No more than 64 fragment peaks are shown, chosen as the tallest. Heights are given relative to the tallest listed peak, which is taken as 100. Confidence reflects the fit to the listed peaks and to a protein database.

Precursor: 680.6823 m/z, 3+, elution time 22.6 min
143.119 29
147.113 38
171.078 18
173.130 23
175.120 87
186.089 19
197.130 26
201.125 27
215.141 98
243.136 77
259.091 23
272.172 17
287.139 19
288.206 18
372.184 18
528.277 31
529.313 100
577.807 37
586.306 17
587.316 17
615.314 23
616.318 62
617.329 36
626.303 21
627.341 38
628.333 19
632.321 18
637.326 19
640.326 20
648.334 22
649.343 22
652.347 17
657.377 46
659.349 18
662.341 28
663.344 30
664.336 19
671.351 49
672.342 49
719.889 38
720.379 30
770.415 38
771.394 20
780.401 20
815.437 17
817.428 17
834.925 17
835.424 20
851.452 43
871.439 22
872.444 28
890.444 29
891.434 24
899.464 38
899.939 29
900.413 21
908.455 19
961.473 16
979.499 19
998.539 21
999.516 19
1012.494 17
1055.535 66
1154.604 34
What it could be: {"LEEETGQVVGFH(cam)QPGSIR": "very likely, 90%"}
Mass error: +8.7 ppm
Matched intensity: 50%
Cleavages seen: 13 of 17
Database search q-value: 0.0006
Protein: Dimethylglycine dehydrogenase, mitochondrial (DMGDH, Q9UI17)
Residues: 119-136
Species: Homo sapiens
Measured neutral mass: 2039.025 Da
Interpreted peaks: {"529.31": "y5", "215.14": "a2", "175.12": "y1", "243.14": "b2", "1055.54": "y9", "657.38": "y6", "851.45": "y7", "627.34": "y11++", "899.46": "y16++", "770.42": "y14++", "719.89": "y13++", "577.81": "y10++", "1154.60": "y10", "528.28": "y9++", "890.44": "y16-H2O++", "201.13": "internal SI", "173.13": "internal SI-CO", "998.54": "y8", "835.42": "y15++ isotope", "287.14": "internal TGQ", "186.09": "internal GQ", "288.21": "y2", "372.18": "b3", "834.93": "y15++"}

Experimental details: The origin of the sample is Homo sapiens. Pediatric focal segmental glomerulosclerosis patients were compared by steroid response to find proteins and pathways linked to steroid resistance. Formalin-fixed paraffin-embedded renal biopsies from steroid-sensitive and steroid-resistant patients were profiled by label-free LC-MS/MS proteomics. Experimental condition: material: kidney biopsy, formalin-fixed paraffin-embedded; clinical group: focal segmental glomerulosclerosis (children). The protease here was trypsin. Instrument: Q Exactive HF, HCD.